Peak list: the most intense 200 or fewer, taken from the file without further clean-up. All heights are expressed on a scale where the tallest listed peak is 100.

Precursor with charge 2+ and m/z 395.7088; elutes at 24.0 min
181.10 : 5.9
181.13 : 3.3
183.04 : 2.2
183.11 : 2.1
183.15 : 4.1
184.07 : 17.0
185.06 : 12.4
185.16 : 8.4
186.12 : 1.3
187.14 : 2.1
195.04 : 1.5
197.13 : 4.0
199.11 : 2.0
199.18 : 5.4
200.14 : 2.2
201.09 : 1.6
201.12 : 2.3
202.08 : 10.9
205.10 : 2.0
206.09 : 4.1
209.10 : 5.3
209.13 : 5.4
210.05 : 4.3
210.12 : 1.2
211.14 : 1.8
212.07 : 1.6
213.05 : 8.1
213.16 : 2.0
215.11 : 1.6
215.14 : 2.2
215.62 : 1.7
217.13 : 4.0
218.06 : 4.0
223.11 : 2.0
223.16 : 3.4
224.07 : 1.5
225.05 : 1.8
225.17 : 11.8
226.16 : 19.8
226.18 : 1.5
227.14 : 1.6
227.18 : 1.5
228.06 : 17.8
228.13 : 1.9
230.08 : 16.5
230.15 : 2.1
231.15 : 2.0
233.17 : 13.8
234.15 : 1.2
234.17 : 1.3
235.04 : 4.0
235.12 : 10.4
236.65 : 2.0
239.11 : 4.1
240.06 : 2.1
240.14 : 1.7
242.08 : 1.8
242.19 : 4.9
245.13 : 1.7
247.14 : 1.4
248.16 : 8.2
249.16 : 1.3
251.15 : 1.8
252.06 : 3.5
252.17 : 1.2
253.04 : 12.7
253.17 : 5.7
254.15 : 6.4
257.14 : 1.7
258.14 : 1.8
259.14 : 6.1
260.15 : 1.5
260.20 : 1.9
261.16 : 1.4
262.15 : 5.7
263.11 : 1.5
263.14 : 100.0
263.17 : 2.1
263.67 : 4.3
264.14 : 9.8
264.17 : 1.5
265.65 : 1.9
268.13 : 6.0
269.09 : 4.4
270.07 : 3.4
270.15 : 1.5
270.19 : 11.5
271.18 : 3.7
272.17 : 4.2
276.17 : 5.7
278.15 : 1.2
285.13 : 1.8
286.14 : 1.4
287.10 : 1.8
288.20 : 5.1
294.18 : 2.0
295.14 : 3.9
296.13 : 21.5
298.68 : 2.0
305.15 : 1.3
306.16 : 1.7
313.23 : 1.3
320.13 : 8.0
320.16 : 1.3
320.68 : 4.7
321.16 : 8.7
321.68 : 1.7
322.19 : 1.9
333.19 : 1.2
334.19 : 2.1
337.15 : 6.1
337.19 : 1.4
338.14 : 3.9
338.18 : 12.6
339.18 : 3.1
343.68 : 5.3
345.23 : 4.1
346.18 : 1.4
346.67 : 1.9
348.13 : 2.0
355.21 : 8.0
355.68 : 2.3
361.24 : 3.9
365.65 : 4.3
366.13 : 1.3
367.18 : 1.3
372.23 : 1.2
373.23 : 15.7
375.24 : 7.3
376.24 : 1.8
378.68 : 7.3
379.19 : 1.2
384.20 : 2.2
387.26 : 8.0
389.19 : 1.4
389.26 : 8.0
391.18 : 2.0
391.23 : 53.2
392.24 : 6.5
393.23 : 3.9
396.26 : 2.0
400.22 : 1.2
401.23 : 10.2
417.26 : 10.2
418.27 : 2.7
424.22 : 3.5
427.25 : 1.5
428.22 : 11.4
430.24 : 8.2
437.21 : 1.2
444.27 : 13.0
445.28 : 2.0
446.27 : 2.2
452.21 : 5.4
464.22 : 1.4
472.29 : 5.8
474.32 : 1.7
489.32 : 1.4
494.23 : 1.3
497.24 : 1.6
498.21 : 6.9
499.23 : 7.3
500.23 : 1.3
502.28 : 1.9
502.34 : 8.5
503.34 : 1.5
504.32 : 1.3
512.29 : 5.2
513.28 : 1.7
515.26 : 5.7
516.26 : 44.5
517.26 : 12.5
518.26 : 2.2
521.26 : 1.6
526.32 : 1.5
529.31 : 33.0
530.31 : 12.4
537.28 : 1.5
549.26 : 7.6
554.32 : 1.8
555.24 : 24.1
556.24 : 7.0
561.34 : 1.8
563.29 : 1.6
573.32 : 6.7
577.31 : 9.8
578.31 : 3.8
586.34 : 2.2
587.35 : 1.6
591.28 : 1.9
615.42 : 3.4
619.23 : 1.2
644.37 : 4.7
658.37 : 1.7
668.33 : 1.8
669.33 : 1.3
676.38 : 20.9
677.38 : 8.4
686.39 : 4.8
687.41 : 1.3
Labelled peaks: 263.14 = y2 +PF, 391.23 = y3 +K, 504.32 = y4 +I, 561.34 = y5 +G, 676.38 = y6 +D, 230.08 = b2 +ND, 287.10 = b3 +G, 245.13 = y2-18, 373.23 = y3-18, 658.37 = y6-18, 212.07 = b2-18, 213.05 = b2-17, 269.09 = b3-18, 270.07 = b3-17, 202.08 = a2, 396.26 = internal GIKP, 264.14 = y2 M+1, 392.24 = y3 M+1, 677.38 = y6 M+1
Proposed peptide: NDGIKPF (80%)

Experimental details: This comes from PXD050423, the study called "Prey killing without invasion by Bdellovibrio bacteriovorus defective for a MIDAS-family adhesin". Sample details: organism: Escherichia coli prey with Bdellovibrio bacteriovorus predator; strain: B. bacteriovorus HD100 Δbd0875 on E. coli S17-1; material: empty bdelloplasts enriched by Percoll gradient; genotype: predator deletion of bd0875 (MIDAS adhesin). Digestion enzyme: trypsin. Tandem mass spectra were obtained on Q Exactive by means of HCD fragmentation.